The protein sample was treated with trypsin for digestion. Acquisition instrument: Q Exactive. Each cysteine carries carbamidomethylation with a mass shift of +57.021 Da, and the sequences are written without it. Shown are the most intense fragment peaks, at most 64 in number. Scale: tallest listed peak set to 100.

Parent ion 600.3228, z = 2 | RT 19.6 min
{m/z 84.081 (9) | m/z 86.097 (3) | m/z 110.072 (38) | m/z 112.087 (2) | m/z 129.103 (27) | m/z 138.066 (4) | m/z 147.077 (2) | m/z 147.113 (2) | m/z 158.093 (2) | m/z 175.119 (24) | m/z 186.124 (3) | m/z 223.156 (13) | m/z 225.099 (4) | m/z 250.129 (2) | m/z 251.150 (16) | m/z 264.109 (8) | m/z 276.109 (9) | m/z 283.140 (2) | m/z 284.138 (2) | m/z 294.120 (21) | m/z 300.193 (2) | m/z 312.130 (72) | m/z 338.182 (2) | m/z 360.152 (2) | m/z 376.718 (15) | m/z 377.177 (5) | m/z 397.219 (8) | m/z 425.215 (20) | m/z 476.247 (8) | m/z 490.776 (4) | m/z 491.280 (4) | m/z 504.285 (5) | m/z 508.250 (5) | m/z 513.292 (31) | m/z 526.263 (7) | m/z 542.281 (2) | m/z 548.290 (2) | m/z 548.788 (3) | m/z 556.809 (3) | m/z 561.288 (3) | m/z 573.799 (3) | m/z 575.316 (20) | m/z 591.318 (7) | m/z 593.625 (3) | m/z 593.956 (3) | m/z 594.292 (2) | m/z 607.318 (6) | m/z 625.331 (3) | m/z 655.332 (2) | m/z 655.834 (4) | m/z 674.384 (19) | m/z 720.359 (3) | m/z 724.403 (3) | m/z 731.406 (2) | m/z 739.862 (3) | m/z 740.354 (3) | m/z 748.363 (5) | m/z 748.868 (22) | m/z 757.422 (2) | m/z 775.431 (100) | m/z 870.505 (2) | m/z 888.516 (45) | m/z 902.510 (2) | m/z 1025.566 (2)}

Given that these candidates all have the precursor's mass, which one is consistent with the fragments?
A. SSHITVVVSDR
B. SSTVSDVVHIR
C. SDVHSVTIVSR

Choose A, SSHITVVVSDR. Compare the matched b and y ions: 14 for A, 5 for B and 3 for C.

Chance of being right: 99%
Assignments:
175.119: y1
377.177: y3
476.247: y4
575.316: y5
674.384: y6
775.431: y7
888.516: y8
513.292: y9++
556.809: y10++
312.130: b3
425.215: b4
526.263: b5
625.331: b6
724.403: b7
158.093: y1-NH3
360.152: y3-NH3
757.422: y7-H2O
870.505: y8-H2O
504.285: y9-H2O++
548.290: y10-NH3++
294.120: b3-H2O
508.250: b5-H2O
607.318: b6-H2O
147.077: a2
284.138: a3
397.219: a4
591.318: p-H2O++
223.156: int. HI-CO
225.099: int. SH
251.150: int. HI
300.193: int. TVV
338.182: int. SHI
86.097: immonium L/I
110.072: immonium H
112.087: immonium R-NH3